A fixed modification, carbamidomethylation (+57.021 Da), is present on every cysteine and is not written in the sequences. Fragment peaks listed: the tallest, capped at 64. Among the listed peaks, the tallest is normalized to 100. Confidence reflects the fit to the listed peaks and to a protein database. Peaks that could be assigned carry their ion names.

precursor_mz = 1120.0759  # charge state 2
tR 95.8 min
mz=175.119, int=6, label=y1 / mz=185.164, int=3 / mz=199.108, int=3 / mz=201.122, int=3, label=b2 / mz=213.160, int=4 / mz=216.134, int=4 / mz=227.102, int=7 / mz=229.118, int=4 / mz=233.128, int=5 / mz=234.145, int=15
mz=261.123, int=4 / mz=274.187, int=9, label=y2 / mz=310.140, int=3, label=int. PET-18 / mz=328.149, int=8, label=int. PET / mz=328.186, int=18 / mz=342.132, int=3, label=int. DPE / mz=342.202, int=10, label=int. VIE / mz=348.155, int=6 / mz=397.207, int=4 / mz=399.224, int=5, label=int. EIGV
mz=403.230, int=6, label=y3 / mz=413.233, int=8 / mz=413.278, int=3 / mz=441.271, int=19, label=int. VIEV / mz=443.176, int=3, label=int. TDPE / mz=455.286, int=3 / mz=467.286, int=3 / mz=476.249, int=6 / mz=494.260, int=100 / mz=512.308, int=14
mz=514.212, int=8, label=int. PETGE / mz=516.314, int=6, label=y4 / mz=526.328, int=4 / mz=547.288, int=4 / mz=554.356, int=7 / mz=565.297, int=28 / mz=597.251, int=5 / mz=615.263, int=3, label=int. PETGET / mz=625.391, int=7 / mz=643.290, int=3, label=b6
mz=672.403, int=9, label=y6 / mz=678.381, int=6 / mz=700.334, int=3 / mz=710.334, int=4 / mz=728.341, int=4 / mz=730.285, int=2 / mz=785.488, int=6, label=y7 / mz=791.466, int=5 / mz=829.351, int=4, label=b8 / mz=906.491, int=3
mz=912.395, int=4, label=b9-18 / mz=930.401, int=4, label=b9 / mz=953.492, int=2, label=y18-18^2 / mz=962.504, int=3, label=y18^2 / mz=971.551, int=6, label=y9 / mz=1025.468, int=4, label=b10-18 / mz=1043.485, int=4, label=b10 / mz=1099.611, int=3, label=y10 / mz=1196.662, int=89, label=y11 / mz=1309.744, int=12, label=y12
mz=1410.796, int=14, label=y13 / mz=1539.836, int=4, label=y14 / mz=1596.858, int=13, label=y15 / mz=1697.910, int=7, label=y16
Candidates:
1) VTDPETGETLPQGEIGVIEVR [confident]
Modifications: none
Molecular formula: C96H159N25O36
Precursor mass error: -0.3 ppm
Bonds covered: 16 of 20
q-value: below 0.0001
Organism: Ruegeria pomeroyi
Stretches of unproven order: V1-T2, P4-E5, G13-E14, G16-V17

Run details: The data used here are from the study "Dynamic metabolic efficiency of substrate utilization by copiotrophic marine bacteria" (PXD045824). Species listed for the study: Alteromonas macleodii and Ruegeria pomeroyi DSS-3. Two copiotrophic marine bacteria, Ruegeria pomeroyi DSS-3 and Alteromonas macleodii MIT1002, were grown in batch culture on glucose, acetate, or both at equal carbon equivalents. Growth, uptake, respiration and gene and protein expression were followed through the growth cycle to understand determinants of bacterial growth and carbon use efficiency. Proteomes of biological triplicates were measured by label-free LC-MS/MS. Conditions of this sample: strain: DSS-3; material: cells; medium: glucose + acetate. Cleaved with trypsin. Spectrometer: Orbitrap Fusion.